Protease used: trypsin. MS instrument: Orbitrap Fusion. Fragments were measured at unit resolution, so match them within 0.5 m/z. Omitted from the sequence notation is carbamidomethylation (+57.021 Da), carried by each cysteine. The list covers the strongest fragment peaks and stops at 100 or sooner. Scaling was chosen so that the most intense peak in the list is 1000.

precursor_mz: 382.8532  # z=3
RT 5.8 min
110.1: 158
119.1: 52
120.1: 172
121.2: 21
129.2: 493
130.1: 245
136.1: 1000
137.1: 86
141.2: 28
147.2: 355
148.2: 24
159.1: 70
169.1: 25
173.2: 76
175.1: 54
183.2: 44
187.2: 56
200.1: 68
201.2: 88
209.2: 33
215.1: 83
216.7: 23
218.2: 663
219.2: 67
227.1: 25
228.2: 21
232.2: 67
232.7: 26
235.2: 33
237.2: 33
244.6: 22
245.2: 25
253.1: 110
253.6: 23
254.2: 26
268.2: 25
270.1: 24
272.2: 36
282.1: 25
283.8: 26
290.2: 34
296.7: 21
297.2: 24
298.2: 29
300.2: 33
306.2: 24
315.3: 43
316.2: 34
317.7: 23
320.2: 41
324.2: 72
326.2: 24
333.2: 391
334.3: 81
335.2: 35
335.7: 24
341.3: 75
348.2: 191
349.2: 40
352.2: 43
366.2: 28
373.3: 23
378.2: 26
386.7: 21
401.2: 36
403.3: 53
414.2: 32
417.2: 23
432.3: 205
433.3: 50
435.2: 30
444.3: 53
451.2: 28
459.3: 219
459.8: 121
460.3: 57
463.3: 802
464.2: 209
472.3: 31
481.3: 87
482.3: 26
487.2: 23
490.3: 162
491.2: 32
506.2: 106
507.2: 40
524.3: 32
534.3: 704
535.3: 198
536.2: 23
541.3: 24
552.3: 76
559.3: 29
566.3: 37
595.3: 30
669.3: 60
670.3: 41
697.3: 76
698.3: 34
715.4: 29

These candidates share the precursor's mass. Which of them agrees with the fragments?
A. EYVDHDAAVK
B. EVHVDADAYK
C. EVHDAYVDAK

C
Matched fragment ions of the b and y series: 7 for A, 9 for B and 13 for C.

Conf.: 0.99
Ion assignments: 147.2 = y1+, 218.2 = y2+, 333.2 = y3+, 432.3 = y4+, 595.3 = y5+, 459.8 = y8++, 366.2 = b3+, 481.3 = b4+, 552.3 = b5+, 715.4 = b6+, 129.2 = y1-H2O+, 348.2 = b3-H2O+, 463.3 = b4-H2O+, 534.3 = b5-H2O+, 201.2 = a2+ or y2-NH3+, 110.1 = imm H, 136.1 = imm Y, 433.3 = y4+ isotope, 464.2 = b4-H2O+ isotope, 482.3 = b4+ isotope, 535.3 = b5-H2O+ isotope